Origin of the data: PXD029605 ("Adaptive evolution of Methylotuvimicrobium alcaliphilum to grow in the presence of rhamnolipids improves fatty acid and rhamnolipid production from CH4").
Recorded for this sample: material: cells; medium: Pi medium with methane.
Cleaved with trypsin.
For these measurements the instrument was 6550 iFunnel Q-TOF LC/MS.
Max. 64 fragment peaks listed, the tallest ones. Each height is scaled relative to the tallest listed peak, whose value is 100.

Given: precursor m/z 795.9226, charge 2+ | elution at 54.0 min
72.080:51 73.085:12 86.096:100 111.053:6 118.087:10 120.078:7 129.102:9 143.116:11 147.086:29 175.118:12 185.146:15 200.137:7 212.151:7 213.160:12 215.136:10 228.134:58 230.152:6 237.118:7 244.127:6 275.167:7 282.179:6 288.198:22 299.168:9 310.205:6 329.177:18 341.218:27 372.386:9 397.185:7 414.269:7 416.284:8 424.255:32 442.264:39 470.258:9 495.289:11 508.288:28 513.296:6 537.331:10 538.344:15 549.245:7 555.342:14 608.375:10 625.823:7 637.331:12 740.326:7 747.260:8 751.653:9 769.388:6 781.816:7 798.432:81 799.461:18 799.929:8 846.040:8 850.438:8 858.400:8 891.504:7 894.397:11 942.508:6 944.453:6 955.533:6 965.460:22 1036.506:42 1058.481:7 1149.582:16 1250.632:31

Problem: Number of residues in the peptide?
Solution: It has 15 residues.

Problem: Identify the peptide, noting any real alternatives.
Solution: GAVITLADNVEGYLR (confidence 0.99)

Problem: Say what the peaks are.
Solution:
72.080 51 imm. V
73.085 12 n/a
86.096 100 imm. L/I
111.053 6 b2-H2O
118.087 10 n/a
120.078 7 n/a
129.102 9 n/a
143.116 11 n/a
147.086 29 n/a
175.118 12 y1
185.146 15 n/a
200.137 7 a3
212.151 7 n/a
213.160 12 int. VI
215.136 10 n/a
228.134 58 b3
230.152 6 n/a
237.118 7 n/a
244.127 6 n/a
275.167 7 n/a
282.179 6 n/a
288.198 22 y2
299.168 9 n/a
310.205 6 n/a
329.177 18 n/a
341.218 27 b4
372.386 9 n/a
397.185 7 n/a
414.269 7 a5
416.284 8 n/a
424.255 32 b5-H2O
442.264 39 b5
470.258 9 n/a
495.289 11 n/a
508.288 28 y4
513.296 6 n/a
537.331 10 b6-H2O
538.344 15 n/a
549.245 7 n/a
555.342 14 b6
608.375 10 b7-H2O
625.823 7 y11²⁺
637.331 12 y5
740.326 7 n/a
747.260 8 n/a
751.653 9 n/a
769.388 6 n/a
781.816 7 n/a
798.432 81 n/a
799.461 18 n/a
799.929 8 n/a
846.040 8 n/a
850.438 8 y7
858.400 8 n/a
891.504 7 n/a
894.397 11 n/a
942.508 6 n/a
944.453 6 n/a
955.533 6 n/a
965.460 22 y8
1036.506 42 y9
1058.481 7 n/a
1149.582 16 y10
1250.632 31 y11